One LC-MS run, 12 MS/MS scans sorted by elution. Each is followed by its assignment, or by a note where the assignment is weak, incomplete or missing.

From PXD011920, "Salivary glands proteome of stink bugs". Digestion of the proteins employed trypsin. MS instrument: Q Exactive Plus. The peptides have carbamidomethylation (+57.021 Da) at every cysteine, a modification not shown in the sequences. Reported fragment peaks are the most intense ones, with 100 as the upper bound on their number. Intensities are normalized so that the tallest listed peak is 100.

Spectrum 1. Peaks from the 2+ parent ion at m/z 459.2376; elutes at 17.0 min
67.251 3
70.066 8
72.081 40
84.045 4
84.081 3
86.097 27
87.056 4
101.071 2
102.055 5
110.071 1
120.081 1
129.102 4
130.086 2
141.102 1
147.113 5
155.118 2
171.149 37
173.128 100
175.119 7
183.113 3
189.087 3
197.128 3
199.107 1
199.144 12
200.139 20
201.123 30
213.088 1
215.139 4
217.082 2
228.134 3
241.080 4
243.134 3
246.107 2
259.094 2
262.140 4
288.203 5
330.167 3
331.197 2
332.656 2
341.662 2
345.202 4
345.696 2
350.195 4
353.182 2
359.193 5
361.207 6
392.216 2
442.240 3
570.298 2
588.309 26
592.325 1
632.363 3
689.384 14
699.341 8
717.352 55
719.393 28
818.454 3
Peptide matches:
1. SLEEGNLR (0.55)
2. none of these (0.45)
Ion assignments: 84.05 [immonium E-H2O], 86.10 [immonium L/I], 87.06 [immonium N], 102.06 [immonium E], 173.13 [a(2)], 175.12 [y(1)], 183.11 [b(2)-H2O], 200.14 [internal NL-CO], 201.12 [b(2)], 215.14 [internal LE-CO], 228.13 [internal NL], 241.08 [internal EE-H2O], 243.13 [internal LE], 259.09 [internal EE], 288.20 [y(2)], 330.17 [b(3)], 442.24 [y(4)-NH3], 570.30 [y(5)-H2O], 588.31 [y(5)], 699.34 [y(6)-H2O], 717.35 [y(6)]

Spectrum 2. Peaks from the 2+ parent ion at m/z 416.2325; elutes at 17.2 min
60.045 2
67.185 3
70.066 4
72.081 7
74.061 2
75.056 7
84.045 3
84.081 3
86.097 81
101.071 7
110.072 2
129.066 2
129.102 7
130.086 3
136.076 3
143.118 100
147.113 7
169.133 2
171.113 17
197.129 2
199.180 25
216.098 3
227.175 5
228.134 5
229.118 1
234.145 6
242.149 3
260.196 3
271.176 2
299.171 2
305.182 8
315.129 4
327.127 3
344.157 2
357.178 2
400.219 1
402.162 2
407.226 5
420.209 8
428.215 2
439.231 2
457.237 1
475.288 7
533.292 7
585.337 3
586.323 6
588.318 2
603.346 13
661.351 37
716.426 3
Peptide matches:
1. GIGAIDASK (0.95)
Ion assignments: 60.05 [immonium S], 84.08 [immonium K-NH3], 86.10 [immonium L/I], 101.07 [internal GA-CO], 129.07 [internal GA], 129.10 [y(1)-H2O], 130.09 [y(1)-NH3], 143.12 [a(2)], 147.11 [y(1)], 171.11 [b(2)], 228.13 [b(3)], 229.12 [internal ID], 234.15 [y(2)], 242.15 [internal IGA], 271.18 [a(4)], 299.17 [b(4)], 305.18 [y(3)], 357.18 [internal GAID], 407.23 [prec-H2O^2+], 420.21 [y(4)], 533.29 [y(5)], 586.32 [y(6)-H2O], 661.35 [y(7)]

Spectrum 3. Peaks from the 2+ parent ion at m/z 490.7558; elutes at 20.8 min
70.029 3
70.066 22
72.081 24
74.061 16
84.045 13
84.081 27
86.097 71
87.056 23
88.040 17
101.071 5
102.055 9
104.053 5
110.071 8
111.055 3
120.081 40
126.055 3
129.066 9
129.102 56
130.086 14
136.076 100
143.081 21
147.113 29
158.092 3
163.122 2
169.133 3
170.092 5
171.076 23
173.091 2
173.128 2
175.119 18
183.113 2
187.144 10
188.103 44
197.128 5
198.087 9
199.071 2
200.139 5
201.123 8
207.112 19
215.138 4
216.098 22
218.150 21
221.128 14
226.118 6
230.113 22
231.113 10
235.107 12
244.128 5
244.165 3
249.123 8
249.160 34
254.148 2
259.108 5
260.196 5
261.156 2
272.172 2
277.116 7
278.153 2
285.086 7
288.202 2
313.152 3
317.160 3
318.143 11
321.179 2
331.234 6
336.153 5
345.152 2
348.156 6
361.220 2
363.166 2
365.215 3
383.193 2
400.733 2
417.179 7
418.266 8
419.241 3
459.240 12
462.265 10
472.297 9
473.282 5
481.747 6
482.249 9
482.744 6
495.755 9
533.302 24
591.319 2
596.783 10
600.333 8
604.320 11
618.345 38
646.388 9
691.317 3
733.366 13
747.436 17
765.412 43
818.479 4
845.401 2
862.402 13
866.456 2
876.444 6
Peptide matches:
1. NTFEASIAK (0.95)
Ion assignments: 74.06 [immonium T], 84.05 [immonium E-H2O], 84.08 [immonium K-NH3], 86.10 [immonium L/I], 87.06 [a(1)], 102.06 [immonium E], 120.08 [immonium F], 129.10 [y(1)-H2O], 130.09 [y(1)-NH3], 147.11 [y(1)], 188.10 [a(2)], 198.09 [b(2)-H2O], 199.07 [b(2)-NH3], 200.14 [y(2)-H2O], 201.12 [y(2)-NH3], 216.10 [b(2)], 218.15 [y(2)], 331.23 [y(3)], 345.15 [b(3)-H2O], 348.16 [internal FEA], 363.17 [b(3)], 418.27 [y(4)], 481.75 [prec-H2O^2+], 600.33 [y(6)-H2O], 618.35 [y(6)], 765.41 [y(7)], 866.46 [y(8)]

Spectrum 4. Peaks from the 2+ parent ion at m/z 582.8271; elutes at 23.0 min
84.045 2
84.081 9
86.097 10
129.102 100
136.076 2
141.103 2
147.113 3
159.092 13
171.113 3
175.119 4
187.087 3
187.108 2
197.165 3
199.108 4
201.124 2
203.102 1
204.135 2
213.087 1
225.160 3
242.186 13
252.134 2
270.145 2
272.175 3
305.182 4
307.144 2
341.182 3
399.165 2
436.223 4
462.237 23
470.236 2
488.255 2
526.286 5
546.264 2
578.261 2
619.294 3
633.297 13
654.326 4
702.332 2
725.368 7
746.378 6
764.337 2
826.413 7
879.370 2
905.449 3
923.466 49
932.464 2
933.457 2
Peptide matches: unknown

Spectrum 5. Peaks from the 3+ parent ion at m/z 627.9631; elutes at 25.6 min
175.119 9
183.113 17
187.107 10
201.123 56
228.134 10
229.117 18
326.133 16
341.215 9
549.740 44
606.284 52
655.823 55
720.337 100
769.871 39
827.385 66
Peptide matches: no peptide assigned

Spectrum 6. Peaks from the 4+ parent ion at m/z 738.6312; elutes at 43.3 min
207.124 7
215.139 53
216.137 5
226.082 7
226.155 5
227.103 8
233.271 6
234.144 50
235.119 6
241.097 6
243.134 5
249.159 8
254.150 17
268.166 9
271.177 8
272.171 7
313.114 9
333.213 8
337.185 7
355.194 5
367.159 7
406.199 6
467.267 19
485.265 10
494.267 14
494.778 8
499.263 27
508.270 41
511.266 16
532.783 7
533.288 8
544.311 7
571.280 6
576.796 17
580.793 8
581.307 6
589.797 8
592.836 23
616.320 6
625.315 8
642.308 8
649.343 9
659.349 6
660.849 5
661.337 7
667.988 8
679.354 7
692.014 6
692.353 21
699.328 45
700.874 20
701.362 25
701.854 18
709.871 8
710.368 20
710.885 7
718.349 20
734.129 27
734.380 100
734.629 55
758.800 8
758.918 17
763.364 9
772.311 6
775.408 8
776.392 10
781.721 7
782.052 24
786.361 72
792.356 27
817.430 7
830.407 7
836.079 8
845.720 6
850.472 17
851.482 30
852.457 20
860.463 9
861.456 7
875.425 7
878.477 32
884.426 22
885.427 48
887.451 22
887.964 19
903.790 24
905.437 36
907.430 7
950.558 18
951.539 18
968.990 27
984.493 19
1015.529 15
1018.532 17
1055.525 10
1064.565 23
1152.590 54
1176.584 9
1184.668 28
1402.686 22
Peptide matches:
1. EIDGRPPLHYAADFGQPHVIEYLVSK (0.99)
Ion assignments: 207.12 [internal PH-CO], 215.14 [a(2)], 216.14 [y(2)-H2O], 234.14 [y(2)], 235.12 [internal PH], 243.13 [b(2)], 333.21 [y(3)], 406.20 [internal IEY], 467.27 [y(8)-NH3^2+], 499.26 [b(9)-H2O^2+], 508.27 [b(9)^2+], 511.27 [internal PLHY], 544.31 [y(9)^2+], 571.28 [b(5)], 580.79 [b(10)-H2O^2+], 589.80 [b(10)^2+], 592.84 [y(10)^2+], 616.32 [b(11)-H2O^2+], 625.32 [b(11)^2+], 649.34 [y(23)^4+], 660.85 [b(12)^2+], 667.99 [b(18)^3+], 679.35 [internal PPLHYA], 692.01 [y(18)^3+], 718.35 [b(13)^2+], 734.13 [prec-H2O^4+], 734.38 [prec-NH3^4+], 734.63 [prec-NH3^4+ iso1], 758.92 [y(13)^2+], 781.72 [b(21)^3+], 836.08 [b(22)^3+], 850.47 [a(8)], 851.48 [y(7)], 860.46 [b(8)-H2O], 861.46 [b(8)-NH3], 875.43 [b(16)-H2O^2+], 878.48 [b(8)], 884.43 [b(16)^2+], 887.45 [y(16)^2+], 903.79 [y(24)^3+], 950.56 [y(8)], 968.99 [y(17)^2+], 1015.53 [b(9)], 1184.67 [y(10)]

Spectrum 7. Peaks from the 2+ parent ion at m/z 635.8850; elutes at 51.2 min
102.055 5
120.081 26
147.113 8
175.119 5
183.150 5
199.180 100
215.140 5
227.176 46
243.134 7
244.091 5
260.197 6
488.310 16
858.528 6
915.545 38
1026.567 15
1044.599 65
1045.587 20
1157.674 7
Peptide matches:
1. LLEGGSLLDIIK (0.90)
2. ILEDDLKALIK (0.05)
Ion assignments (top candidate): 102.06 [immonium E], 147.11 [y(1)], 199.18 [a(2)], 215.14 [internal LE-CO], 227.18 [b(2)], 243.13 [internal LE], 244.09 [internal EGG], 260.20 [y(2)], 488.31 [y(4)], 858.53 [y(8)], 915.55 [y(9)], 1044.60 [y(10)], 1157.67 [y(11)]

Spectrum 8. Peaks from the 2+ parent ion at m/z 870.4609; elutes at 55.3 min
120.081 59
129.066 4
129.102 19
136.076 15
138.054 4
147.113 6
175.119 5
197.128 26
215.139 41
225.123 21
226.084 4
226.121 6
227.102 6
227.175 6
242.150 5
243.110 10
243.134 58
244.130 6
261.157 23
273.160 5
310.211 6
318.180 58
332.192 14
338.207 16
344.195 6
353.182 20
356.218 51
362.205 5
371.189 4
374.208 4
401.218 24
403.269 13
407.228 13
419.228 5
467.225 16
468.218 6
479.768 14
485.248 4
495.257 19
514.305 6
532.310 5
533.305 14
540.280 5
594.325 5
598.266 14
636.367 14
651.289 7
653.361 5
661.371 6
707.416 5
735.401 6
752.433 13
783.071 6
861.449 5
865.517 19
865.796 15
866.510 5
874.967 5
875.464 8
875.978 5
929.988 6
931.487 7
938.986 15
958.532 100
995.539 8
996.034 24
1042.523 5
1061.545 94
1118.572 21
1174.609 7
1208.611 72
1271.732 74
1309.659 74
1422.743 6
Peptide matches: unknown

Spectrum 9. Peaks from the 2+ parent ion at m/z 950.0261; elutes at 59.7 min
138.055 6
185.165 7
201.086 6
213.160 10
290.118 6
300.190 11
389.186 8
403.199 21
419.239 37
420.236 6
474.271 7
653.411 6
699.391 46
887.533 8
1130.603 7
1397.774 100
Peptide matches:
1. VLSMAPGLDQLEIIPFR (0.90)
Ion assignments: 185.17 [a(2)], 213.16 [b(2)], 290.12 [internal SMA], 300.19 [b(3)], 403.20 [internal LSMA], 419.24 [y(3)], 699.39 [y(12)^2+], 887.53 [y(7)], 1397.77 [y(12)]

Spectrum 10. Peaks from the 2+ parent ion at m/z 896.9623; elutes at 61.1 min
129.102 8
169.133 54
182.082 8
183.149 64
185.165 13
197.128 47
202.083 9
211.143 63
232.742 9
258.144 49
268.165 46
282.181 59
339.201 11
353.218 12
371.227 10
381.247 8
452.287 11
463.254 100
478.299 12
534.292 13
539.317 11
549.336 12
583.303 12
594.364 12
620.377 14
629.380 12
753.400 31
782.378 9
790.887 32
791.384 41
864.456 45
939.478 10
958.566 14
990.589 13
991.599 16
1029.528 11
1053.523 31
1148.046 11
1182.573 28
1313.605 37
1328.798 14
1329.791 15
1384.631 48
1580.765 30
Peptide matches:
1. LVPVAMENWGLFNFR (0.99)
Ion assignments: 185.17 [a(2)], 268.17 [internal PVA], 583.30 [y(4)], 753.40 [y(6)], 782.38 [y(13)-NH3^2+], 790.89 [y(13)^2+], 791.38 [y(13)^2+ iso1], 939.48 [y(7)], 1053.52 [y(8)], 1182.57 [y(9)], 1313.61 [y(10)], 1384.63 [y(11)], 1580.77 [y(13)]

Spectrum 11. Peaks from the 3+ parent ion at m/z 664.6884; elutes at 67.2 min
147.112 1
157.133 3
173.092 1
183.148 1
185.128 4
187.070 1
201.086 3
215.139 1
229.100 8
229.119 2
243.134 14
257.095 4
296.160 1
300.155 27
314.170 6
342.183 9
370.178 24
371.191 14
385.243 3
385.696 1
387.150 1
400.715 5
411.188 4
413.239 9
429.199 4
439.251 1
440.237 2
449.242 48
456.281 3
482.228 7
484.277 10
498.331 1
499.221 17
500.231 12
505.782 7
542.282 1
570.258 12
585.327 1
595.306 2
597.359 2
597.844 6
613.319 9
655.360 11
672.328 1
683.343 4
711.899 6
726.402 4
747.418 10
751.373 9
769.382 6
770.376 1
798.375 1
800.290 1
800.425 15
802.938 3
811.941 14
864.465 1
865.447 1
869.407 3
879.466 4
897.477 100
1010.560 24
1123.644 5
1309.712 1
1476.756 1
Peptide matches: no reliable match

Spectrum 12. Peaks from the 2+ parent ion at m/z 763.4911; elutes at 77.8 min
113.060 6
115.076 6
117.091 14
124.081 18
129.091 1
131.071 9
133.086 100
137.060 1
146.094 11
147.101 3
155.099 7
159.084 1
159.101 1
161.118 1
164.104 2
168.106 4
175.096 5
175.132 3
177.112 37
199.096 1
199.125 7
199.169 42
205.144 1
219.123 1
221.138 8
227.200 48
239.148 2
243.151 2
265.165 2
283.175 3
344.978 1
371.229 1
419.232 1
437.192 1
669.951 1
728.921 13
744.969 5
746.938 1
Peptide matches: no reliable match